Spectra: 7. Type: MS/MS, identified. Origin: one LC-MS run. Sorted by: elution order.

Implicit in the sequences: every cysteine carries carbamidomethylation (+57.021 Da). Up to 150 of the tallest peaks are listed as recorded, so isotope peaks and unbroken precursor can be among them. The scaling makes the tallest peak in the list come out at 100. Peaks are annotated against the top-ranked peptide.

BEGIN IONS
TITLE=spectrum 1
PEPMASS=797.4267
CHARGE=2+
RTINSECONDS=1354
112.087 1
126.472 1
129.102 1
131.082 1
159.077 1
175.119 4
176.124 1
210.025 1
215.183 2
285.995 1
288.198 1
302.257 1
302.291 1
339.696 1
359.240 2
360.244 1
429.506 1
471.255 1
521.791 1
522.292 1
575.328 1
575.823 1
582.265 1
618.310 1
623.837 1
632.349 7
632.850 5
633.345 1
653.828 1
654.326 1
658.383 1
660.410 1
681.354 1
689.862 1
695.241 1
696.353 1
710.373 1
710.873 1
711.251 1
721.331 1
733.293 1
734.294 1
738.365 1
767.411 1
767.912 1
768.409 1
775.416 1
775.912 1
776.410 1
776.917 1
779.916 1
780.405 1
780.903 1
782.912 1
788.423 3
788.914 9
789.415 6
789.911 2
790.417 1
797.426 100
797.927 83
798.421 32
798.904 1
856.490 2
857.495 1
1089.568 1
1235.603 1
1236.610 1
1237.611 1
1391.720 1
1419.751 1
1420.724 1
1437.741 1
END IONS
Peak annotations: 175.12 [y1 +R], 359.24 [y3 +AL], 658.38 [y6 +AVE], 856.49 [y8 +PT], 575.33 [y10^2 +HR], 632.35 [y11^2 +N], 689.86 [y12^2 +D], 582.27 [b5], 738.37 [b6 +R], 1235.60 [b11], 618.31 [b11^2], 653.83 [b12^2 +A], 710.37 [b13^2 +L], 471.26 [y4-NH3], 623.84 [y11-NH3^2], 681.35 [y12-NH3^2], 721.33 [b6-NH3], 788.42 [prec-H2O^2], 788.91 [prec-NH3^2], 797.43 [prec^2], 112.09 [imm R-NH3], 176.12 [y1+i], 360.24 [y3+i], 632.85 [y11^2+i], 654.33 [b12^2+i], 710.87 [b13^2+i], 789.42 [prec-NH3^2+i], 789.91 [prec-NH3^2+2i], 790.42 [prec-NH3^2+3i], 797.93 [prec^2+i], 857.50 [y8+i], 1236.61 [b11+i], 1237.61 [b11+2i]
Possible sequences:
  SKDNHRPTAVEALR | secure, 99%

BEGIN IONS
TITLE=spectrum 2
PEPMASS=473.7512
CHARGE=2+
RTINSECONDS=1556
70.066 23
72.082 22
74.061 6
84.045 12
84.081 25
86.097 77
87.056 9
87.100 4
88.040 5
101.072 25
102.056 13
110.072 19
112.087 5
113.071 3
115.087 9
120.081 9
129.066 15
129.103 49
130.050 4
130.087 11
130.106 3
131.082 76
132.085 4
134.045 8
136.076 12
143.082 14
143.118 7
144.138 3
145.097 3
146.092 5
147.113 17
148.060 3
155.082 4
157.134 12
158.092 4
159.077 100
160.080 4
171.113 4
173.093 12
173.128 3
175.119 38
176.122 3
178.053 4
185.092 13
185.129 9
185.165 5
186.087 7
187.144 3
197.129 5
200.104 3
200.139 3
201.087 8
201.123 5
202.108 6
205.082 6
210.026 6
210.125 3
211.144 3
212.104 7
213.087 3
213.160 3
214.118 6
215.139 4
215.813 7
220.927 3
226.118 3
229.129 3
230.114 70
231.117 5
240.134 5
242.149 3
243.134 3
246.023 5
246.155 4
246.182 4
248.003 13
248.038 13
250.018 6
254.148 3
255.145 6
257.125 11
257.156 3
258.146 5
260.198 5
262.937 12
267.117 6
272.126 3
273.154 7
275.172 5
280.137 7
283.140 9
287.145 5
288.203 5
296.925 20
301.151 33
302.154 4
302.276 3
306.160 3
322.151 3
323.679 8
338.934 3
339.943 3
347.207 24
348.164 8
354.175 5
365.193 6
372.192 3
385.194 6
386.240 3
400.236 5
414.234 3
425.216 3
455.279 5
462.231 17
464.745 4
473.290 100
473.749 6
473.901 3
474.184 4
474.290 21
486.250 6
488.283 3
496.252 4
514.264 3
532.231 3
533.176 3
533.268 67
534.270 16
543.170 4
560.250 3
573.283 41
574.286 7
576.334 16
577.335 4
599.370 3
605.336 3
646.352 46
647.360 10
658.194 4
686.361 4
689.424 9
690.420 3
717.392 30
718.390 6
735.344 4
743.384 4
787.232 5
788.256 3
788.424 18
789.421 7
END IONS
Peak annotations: 175.12 [y1 +R], 246.16 [y2 +A], 347.21 [y3 +T], 462.23 [y4 +D], 533.27 [y5 +A], 646.35 [y6 +I], 323.68 [y6^2], 717.39 [y7 +A], 788.42 [y8 +A], 159.08 [b2 +SA], 230.11 [b3 +A], 301.15 [b4 +A], 414.23 [b5 +I], 158.09 [y1-NH3], 229.13 [y2-NH3], 212.10 [b3-H2O], 283.14 [b4-H2O], 131.08 [a2], 273.15 [a4], 386.24 [a5], 464.75 [prec-H2O^2], 473.75 [prec^2], 115.09 [int AA-CO], 143.08 [int AA], 145.10 [int TA-CO], 155.08 [int TA-H2O], 157.13 [int AI-CO], 173.09 [int TA], 185.13 [int AI], 214.12 [int AAA], 74.06 [imm T], 86.10 [imm L/I], 88.04 [imm D], 112.09 [imm R-NH3], 87.10 [imm L/I+i], 132.09 [a2+i], 160.08 [b2+i], 176.12 [y1+i], 231.12 [b3+i], 302.15 [b4+i], 534.27 [y5+i], 647.36 [y6+i], 718.39 [y7+i], 789.42 [y8+i]
Possible sequences:
  SAAAIADTAR | secure, 99%

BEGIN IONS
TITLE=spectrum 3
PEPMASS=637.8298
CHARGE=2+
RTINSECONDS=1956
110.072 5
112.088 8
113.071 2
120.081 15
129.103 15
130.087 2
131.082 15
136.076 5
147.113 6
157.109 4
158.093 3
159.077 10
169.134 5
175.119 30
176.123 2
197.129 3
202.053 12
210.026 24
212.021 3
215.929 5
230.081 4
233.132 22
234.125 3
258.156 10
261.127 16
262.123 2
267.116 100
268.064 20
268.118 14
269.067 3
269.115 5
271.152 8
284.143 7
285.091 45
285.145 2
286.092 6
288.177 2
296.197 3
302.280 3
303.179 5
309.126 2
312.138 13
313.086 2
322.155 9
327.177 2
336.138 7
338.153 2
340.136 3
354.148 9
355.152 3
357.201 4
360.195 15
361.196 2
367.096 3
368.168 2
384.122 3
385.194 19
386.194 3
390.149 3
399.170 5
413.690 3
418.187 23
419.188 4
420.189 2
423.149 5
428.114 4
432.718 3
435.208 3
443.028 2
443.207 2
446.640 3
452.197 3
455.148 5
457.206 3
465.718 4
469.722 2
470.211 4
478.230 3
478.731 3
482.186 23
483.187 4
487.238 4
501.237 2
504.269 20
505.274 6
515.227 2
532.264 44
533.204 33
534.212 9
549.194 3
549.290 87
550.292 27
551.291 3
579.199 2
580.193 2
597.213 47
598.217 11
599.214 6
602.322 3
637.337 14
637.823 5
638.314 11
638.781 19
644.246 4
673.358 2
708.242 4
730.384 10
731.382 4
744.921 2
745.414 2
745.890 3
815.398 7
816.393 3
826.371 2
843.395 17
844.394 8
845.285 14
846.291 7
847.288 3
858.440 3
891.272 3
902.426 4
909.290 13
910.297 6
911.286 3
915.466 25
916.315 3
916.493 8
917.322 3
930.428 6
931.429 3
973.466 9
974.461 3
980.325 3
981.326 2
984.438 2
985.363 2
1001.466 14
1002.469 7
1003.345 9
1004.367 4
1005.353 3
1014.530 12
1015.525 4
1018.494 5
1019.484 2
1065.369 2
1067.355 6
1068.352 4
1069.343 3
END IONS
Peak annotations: 175.12 [y1 +R], 303.18 [y2 +Q], 602.32 [y5 +AVE], 673.36 [y6 +A], 730.38 [y7 +G], 858.44 [y8 +Q], 915.47 [y9 +G], 1014.53 [y10 +V], 261.13 [b2 +M[Oxidation]L], 360.20 [b3 +V], 157.11 [y1-H2O], 158.09 [y1-NH3], 197.13 [b2-CH4SO], 296.20 [b3-CH4SO], 233.13 [a2], 112.09 [imm R-NH3], 176.12 [y1+i], 361.20 [b3+i], 731.38 [y7+i], 1015.53 [y10+i]
Possible sequences:
  M[Oxidation]LVGQGAAVEQR | probable, 90%

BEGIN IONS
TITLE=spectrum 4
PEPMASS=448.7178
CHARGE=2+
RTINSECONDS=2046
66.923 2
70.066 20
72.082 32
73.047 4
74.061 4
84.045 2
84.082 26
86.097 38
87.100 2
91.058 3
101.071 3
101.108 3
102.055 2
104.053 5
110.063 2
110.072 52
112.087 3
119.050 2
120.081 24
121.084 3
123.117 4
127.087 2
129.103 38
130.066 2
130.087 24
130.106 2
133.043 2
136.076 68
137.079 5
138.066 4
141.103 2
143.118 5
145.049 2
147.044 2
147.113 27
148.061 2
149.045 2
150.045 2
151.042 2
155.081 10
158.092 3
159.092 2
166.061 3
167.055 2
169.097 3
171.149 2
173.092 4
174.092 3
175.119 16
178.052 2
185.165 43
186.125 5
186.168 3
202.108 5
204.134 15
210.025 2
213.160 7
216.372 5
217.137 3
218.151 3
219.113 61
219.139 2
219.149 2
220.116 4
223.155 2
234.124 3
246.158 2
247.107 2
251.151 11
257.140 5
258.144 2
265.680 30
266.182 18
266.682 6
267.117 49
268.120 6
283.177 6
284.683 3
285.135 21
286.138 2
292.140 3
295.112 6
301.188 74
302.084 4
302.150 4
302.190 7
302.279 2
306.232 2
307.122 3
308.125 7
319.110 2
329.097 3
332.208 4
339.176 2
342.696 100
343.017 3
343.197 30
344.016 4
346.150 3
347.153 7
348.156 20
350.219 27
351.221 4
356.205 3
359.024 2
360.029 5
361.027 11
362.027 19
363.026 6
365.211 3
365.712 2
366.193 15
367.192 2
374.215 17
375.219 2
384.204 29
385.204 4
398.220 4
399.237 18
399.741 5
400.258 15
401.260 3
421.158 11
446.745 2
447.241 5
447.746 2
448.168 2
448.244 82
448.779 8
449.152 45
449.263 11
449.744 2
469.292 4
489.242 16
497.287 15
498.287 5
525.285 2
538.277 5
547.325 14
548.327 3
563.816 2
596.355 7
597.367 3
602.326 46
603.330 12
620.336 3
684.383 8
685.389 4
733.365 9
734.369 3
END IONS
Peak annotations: 175.12 [y1 +R], 246.16 [y2 +A], 374.22 [y3 +Q], 489.24 [y4 +D], 602.33 [y5 +L], 733.37 [y6 +M], 295.11 [b2 +YM], 158.09 [y1-NH3], 356.21 [y3-H2O], 267.12 [a2], 84.05 [imm Q-NH3], 86.10 [imm L/I], 101.07 [imm Q], 104.05 [imm M], 112.09 [imm R-NH3], 136.08 [imm Y], 87.10 [imm L/I+i], 137.08 [imm Y+i], 268.12 [a2+i], 375.22 [y3+i], 603.33 [y5+i], 734.37 [y6+i]
Possible sequences:
  YMLDQAR | secure, 99%
Looks chimeric with: VLHFVPGK (2+, m/z 448.77): 147.11 [y1], 204.13 [y2], 213.16 [b2], 301.19 [y3], 350.22 [b3], 400.26 [y4], 497.29 [b4], 547.33 [y5], 596.36 [b5], 684.38 [y6]

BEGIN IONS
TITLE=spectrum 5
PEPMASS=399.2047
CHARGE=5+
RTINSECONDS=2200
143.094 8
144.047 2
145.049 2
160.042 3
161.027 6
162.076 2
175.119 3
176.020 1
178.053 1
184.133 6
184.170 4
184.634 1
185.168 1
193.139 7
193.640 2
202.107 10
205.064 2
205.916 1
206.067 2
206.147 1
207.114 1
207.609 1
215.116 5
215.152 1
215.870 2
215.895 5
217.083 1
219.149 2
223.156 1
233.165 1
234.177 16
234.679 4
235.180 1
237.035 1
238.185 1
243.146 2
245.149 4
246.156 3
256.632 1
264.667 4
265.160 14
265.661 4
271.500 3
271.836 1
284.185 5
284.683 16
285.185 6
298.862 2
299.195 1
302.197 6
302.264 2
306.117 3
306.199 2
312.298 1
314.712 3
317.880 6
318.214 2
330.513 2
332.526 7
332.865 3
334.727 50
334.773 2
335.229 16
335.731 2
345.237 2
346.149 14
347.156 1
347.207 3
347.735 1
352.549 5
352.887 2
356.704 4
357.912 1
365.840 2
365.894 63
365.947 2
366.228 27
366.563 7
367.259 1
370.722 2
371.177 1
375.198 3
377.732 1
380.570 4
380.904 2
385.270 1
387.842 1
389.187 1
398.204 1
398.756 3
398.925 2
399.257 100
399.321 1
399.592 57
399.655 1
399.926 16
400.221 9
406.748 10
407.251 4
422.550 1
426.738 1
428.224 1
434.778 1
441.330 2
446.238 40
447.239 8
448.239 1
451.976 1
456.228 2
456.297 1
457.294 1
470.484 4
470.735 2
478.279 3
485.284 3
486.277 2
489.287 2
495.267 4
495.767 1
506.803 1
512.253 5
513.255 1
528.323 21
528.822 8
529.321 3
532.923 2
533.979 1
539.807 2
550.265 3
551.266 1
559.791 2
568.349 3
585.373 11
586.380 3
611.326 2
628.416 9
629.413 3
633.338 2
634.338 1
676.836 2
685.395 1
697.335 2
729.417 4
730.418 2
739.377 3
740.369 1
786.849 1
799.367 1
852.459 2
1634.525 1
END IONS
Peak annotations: 175.12 [y1 +R], 246.16 [y2 +A], 375.20 [y3 +E], 512.25 [y4 +H], 256.63 [y4^2], 611.33 [y5 +V], 739.38 [y6 +Q], 852.46 [y7 +I], 426.74 [y7^2], 495.27 [y8^2 +H], 330.51 [y8^3], 559.79 [y9^2 +E], 422.55 [y10^3 +F], 676.84 [y11^2 +S], 532.92 [y13^3 +DE], 495.77 [y8^2+i], 513.26 [y4+i]
Possible sequences:
  LGPKDESFEHIQVHEAR | probable, 90%

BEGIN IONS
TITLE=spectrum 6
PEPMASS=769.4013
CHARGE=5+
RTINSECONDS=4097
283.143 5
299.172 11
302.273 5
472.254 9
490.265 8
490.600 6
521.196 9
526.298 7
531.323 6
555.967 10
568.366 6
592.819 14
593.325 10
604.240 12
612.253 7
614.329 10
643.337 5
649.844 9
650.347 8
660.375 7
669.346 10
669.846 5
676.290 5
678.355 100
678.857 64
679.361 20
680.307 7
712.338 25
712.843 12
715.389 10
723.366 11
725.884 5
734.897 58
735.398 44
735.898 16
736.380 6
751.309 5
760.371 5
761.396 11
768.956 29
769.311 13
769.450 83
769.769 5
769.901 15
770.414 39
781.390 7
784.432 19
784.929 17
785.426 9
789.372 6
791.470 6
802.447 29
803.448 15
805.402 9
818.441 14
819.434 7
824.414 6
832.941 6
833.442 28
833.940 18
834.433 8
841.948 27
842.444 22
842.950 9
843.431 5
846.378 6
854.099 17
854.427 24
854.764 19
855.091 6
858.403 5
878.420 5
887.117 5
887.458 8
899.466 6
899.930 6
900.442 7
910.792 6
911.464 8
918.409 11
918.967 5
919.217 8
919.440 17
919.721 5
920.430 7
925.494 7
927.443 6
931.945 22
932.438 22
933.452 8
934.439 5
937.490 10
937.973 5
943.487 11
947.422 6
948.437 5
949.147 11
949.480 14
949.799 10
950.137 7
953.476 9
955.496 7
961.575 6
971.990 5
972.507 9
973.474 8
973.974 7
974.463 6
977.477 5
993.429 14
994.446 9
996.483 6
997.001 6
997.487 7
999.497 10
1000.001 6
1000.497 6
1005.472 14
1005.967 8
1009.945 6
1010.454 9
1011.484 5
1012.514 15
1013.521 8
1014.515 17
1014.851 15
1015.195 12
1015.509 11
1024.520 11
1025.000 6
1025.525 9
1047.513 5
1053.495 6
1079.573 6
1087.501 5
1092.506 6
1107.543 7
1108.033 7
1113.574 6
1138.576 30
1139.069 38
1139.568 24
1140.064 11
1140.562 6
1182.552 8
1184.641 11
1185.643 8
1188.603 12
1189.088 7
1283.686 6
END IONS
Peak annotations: 531.32 [y5], 660.38 [y6 +E], 818.44 [y8 +GT], 955.50 [y9 +H], 1012.51 [y10 +G], 614.33 [y12^2 +SK], 649.84 [y13^2 +A], 678.36 [y14^2 +G], 734.90 [y15^2 +L], 490.27 [y15^3], 784.43 [y16^2 +V], 841.95 [y17^2 +D], 781.39 [y22^3], 854.10 [y24^3 +FA], 887.12 [y25^3 +V], 910.79 [y26^3 +A], 949.15 [y27^3 +D], 1014.52 [y29^3 +PV], 802.45 [b7], 1113.57 [b10 +PVD], 1184.64 [b11 +A], 592.82 [b11^2], 1283.69 [b12 +V], 1024.52 [b18^2], 1138.58 [b20^2 +ID], 643.34 [y6-NH3], 937.49 [y9-H2O], 669.35 [y14-H2O^2], 725.88 [y15-H2O^2], 832.94 [y17-H2O^2], 833.44 [y17-NH3^2], 490.60 [y15^3+i], 593.33 [b11^2+i], 650.35 [y13^2+i], 669.85 [y14-H2O^2+i], 678.86 [y14^2+i], 679.36 [y14^2+2i], 735.40 [y15^2+i], 735.90 [y15^2+2i], 784.93 [y16^2+i], 785.43 [y16^2+2i], 803.45 [b7+i], 833.94 [y17-NH3^2+i], 842.44 [y17^2+i], 842.95 [y17^2+2i], 854.43 [y24^3+i], 854.76 [y24^3+2i], 855.09 [y24^3+3i], 887.46 [y25^3+i], 949.48 [y27^3+i], 1013.52 [y10+i], 1014.85 [y29^3+i], 1139.07 [b20^2+i], 1139.57 [b20^2+2i], 1140.06 [b20^2+3i], 1185.64 [b11+i]
Possible sequences:
  GLFEQKVPVDAVFAK[Methyl]DECIDVLGASKGHGTEGVVTR | probable, 95%

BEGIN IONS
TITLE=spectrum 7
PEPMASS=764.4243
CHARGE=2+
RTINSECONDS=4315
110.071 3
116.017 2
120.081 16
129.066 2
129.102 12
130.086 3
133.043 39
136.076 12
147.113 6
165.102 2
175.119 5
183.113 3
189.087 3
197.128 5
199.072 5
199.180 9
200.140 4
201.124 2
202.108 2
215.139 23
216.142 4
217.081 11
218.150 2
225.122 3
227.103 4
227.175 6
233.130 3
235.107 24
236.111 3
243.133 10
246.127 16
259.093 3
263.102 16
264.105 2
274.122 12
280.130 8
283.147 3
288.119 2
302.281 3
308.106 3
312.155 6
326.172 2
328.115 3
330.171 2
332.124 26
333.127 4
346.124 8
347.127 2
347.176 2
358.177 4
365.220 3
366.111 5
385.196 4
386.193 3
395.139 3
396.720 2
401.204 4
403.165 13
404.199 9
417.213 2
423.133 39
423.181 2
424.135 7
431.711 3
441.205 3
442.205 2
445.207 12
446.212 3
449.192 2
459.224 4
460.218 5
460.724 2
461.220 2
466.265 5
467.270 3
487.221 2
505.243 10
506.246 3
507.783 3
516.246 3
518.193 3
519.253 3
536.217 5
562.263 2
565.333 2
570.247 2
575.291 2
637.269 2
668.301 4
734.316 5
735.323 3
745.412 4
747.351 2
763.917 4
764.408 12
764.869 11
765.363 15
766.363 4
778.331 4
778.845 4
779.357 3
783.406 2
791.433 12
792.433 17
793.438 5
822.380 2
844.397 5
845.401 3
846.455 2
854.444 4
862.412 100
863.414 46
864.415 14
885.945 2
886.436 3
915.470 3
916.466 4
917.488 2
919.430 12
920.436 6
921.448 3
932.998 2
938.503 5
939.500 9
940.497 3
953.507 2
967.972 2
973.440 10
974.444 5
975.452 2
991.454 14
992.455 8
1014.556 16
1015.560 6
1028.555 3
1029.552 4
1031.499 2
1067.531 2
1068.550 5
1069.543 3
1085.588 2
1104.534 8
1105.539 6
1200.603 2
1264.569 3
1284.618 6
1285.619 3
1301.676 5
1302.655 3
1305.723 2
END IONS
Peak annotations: 175.12 [y1 +R], 519.25 [y5], 745.41 [y7 +LI], 846.46 [y8 +T], 917.49 [y9 +A], 1014.56 [y10 +P], 507.78 [y10^2], 1085.59 [y11 +A], 1200.60 [y12 +D], 1301.68 [y13 +T], 227.18 [b2 +LL], 1068.55 [y11-NH3], 1284.62 [y13-NH3], 199.18 [a2], 1015.56 [y10+i], 1285.62 [y13-NH3+i]
Possible sequences:
  LLTDAPATLISEAGR | probable, 90%
Looks chimeric with: ELSEEFPEVTFAK (2+, m/z 763.37): 147.11 [y1], 218.15 [y2], 243.13 [b2], 365.22 [y3], 466.27 [y4], 565.33 [y5], 735.32 [b6], 791.43 [y7], 938.50 [y8]

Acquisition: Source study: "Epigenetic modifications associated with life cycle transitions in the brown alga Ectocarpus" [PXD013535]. Taxon: Ectocarpus siliculosus. Sample conditions: strain: Ec32; material: histones from isolated nuclei; extract: acid-extracted histones, SDS-PAGE gel band, protease digest. Proteolysis: trypsin. Which instrument and fragmentation? Q Exactive HF-X and HCD.